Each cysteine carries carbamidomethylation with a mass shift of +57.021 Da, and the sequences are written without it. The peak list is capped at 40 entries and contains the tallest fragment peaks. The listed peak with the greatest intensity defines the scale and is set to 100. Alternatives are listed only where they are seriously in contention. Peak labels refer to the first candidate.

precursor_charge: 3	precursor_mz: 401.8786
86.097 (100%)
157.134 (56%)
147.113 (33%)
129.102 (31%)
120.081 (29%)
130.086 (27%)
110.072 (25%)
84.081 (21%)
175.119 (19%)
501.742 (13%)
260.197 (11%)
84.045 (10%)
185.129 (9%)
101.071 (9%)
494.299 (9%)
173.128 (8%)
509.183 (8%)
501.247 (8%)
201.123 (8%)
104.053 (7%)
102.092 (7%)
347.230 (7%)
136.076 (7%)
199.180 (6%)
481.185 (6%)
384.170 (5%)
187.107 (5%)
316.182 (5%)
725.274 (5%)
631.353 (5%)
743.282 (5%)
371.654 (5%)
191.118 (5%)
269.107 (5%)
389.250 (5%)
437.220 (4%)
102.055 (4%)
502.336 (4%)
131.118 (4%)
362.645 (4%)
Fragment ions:
immonium L/I 86.097
a2 157.134
y1 147.113
y1-18 129.102
immonium F 120.081
y1-17 130.086
immonium H 110.072
immonium K-17 84.081
y8-17^2 501.742
y2 260.197
immonium E-18 84.045
b2 185.129
immonium Q 101.071
y4 494.299
internal SL-28 173.128
y8-18^2 501.247
internal SL 201.123
immonium M 104.053
y3 347.230
y5^2 316.182
y5 631.353
internal MH 269.107
y7-18^2 437.220
immonium E 102.055
Hits:
#1 ALQEMHFSLK - 99%
Formula: C54H86N14O15S; Calculated monoisotopic mass: 1202.6118 Da; Intensity explained: 82%; Bond coverage: 6 of 9; Protein: Ribosome maturation protein SBDS (sbds-1, Q23202); Position in protein: 138-147; Species: Caenorhabditis elegans; Order not fixed by the main ion series: A1-L2, Q3-M5

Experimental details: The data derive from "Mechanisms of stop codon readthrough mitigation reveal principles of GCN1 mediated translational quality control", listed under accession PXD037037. The study's record names Caenorhabditis elegans and Homo sapiens. Enzymatic digestion was performed using trypsin. Setup: Q Exactive HF, HCD.